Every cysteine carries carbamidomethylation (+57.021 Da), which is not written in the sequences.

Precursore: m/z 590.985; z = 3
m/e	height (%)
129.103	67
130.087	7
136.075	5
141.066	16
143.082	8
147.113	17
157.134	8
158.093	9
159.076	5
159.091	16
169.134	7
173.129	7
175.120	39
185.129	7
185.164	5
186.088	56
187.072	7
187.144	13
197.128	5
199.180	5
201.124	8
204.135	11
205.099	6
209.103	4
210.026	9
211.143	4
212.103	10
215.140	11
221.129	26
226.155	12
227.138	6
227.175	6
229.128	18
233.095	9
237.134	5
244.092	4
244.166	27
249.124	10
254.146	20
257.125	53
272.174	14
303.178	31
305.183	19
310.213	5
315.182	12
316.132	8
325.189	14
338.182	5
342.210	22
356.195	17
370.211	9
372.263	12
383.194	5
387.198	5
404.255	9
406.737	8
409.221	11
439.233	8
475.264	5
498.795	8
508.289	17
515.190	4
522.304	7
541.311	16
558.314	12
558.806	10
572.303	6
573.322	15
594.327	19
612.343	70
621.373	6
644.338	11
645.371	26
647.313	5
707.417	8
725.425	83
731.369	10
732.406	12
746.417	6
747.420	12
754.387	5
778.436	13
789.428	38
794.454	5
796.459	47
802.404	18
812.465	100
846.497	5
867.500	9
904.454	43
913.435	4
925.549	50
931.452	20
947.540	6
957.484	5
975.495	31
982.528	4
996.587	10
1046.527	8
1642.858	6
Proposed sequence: KPVEGTLAADGSSWKPK (prob. 99%)
Chemical formula: C79H127N21O25 | Calculated monoisotopic mass: 1769.9312 Da | Explained intensity: 39% | Cleavages seen: 12 of 16 | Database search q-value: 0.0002 | Organism: Streptomyces rimosus | Measured neutral mass: 1769.933 Da | Order taken from the database: V3-T6, S13-W14
Peaks accounted for: y1-H2O (129.10), y1-NH3 (130.09), y1 (147.11), W immonium (159.09), b2 (226.16), y2-NH3 (227.14), int. ADG (244.09), y2 (244.17), y3 (372.26), int. PVEG (383.19), y4-NH3 (541.31), b6-H2O (594.33), b6 (612.34), y5 (645.37), b7-H2O (707.42), b7 (725.43), y6 (732.41), b8-H2O (778.44), y7 (789.43), b8 (796.46), b9 (867.50), y8 (904.45), y9-H2O (957.48), y9 (975.50), b10 (982.53), y10 (1046.53), y16 (1642.86)

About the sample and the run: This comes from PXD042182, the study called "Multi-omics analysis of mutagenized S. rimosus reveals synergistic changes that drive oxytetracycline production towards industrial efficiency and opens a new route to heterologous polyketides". This sample is of Streptomyces rimosus subsp. rimosus origin. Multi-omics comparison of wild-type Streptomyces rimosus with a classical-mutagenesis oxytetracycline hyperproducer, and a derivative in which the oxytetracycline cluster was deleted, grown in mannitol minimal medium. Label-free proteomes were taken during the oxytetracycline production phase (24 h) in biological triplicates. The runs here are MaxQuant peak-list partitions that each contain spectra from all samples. Sample conditions: material: cells. The enzyme used for digestion was trypsin. Spectra were acquired on Q Exactive HF. Charge deconvolution was applied to those fragments whose charge was readable.